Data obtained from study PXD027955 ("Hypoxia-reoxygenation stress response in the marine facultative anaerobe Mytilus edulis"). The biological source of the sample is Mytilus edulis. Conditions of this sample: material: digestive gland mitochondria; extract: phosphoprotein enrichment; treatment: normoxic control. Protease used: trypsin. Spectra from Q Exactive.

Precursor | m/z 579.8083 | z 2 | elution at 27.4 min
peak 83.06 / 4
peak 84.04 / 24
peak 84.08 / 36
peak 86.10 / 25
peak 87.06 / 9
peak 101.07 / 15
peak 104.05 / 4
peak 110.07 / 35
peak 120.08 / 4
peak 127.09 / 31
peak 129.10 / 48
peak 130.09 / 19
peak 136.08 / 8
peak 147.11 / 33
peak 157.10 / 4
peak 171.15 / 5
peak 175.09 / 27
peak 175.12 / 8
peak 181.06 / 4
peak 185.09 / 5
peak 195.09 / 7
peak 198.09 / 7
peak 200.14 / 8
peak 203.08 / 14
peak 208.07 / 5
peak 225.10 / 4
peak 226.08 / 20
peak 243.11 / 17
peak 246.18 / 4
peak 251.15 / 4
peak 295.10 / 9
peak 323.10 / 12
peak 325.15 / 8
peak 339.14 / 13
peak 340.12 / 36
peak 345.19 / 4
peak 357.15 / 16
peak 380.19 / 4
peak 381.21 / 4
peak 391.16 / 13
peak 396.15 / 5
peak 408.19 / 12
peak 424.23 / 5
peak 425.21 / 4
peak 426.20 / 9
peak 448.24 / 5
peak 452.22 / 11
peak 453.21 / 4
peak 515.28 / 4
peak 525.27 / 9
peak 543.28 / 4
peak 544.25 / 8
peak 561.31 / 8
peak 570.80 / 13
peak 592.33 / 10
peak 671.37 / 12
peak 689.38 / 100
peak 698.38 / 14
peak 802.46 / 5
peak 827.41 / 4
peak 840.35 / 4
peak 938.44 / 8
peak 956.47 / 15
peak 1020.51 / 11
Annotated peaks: 147.11 is y1; 246.18 is y2; 592.33 is y6; 689.38 is y7; 345.19 is y7++; 802.46 is y8; 243.11 is b2; 357.15 is b3; 129.10 is y1-H2O; 130.09 is y1-NH3; 671.37 is y7-H2O; 225.10 is b2-H2O; 226.08 is b2-NH3; 339.14 is b3-H2O; 340.12 is b3-NH3; 452.22 is b4-H2O; 453.21 is b4-NH3; 101.07 is a1; 570.80 is prec-H2O++; 157.10 is internal PS-CO; 185.09 is internal PS; 84.04 is Imm-Q-NH3; 84.08 is Imm-K-NH3; 86.10 is Imm-L/I; 87.06 is Imm-N
ID: QNNIPSGTTVK
Posterior probability: 0.99
Alternative assignments: -
Elemental formula: C48H83N15O18; Mass error: -1.7 ppm; Explained intensity: 58%; Measured neutral mass: 1157.602 Da; Residues the ladder does not order: Q1-N2, S6-T9